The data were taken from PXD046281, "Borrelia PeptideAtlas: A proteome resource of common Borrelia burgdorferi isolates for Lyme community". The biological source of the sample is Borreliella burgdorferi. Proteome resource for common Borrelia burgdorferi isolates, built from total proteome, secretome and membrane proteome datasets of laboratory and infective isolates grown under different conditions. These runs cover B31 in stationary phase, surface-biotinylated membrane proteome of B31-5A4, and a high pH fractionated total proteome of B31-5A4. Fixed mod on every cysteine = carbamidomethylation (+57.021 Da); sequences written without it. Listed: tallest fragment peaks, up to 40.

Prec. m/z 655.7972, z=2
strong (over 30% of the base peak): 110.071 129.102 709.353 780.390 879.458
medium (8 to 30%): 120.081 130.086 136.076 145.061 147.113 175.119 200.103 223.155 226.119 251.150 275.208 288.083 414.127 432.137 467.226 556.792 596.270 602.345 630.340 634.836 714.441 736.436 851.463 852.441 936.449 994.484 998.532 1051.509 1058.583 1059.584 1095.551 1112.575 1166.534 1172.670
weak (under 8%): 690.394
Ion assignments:
m/z 175.119: y1
m/z 467.226: y3
m/z 596.270: y4
m/z 709.353: y5
m/z 780.390: y6
m/z 879.458: y7
m/z 994.484: y8
m/z 1051.509: y9
m/z 1166.534: y10
m/z 145.061: b2
m/z 432.137: b5
m/z 414.127: b5-H2O
m/z 288.083: int. N[Deamidated]GD
m/z 136.076: imm. Y
Candidate: SGN[Deamidated]GDVALEYER (secure)
PTMs: deamidation on N3
Formula: C54H83N15O23
Mass error: +0.9 ppm
Explained intensity: 44%